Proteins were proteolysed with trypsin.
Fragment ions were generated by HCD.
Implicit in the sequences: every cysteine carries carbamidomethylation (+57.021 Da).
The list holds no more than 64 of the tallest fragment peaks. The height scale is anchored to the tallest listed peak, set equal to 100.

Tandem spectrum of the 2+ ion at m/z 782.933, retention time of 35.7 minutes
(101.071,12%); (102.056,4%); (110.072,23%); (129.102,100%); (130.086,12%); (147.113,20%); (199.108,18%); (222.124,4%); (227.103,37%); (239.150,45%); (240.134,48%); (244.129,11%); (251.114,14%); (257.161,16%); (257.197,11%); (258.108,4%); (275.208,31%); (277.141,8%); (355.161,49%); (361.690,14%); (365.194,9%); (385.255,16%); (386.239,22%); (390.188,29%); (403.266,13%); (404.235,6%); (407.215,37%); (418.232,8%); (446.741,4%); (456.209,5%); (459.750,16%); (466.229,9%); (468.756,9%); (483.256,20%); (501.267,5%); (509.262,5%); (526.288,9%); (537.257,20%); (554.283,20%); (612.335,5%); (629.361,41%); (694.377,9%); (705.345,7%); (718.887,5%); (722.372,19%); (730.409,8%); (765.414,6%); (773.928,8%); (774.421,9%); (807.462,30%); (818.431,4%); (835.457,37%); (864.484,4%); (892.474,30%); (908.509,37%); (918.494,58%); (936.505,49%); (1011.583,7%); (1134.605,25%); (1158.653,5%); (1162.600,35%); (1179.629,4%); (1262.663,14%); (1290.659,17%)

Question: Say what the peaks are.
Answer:
imm Q 101.07
imm E 102.06
imm H 110.07
y1-H2O 129.10
y1-NH3 130.09
y1 147.11
internal TP 199.11
internal PE 227.10
b2 251.11
internal QK 257.16
y2-H2O 257.20
internal EQ 258.11
y2 275.21
internal PEQ 355.16
b6++ 361.69
y3-H2O 385.26
y3-NH3 386.24
b3-NH3 390.19
y3 403.27
b3 407.22
b7++ 418.23
internal TPEQ 456.21
b8-H2O++ 459.75
b8++ 468.76
internal PEQK 483.26
a4 526.29
b4-NH3 537.26
b4 554.28
y5-NH3 612.34
y5 629.36
a6 694.38
b6-NH3 705.35
b6 722.37
y6 730.41
parent-H2O++ 773.93
parent-NH3++ 774.42
a7 807.46
b7-NH3 818.43
b7 835.46
a8 908.51
b8-H2O 918.49
b8 936.51
y9 1011.58
a10 1134.61
y10 1158.65
b10 1162.60
a11 1262.66
b11 1290.66

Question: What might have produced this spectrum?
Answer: (+42.01)-AHRFPALTPEQKK
Chance of being right: 99%

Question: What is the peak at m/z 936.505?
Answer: m/z 936.505 corresponds to b8, i.e. the first 8 residues (AHRFPALT), charge 1+.

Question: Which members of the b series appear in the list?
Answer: b2, b3, b4, b6, b7, b8, b10 and b11.

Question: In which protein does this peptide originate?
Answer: Fructose-bisphosphate aldolase B (Aldob, Q91Y97), residues 2 to 14.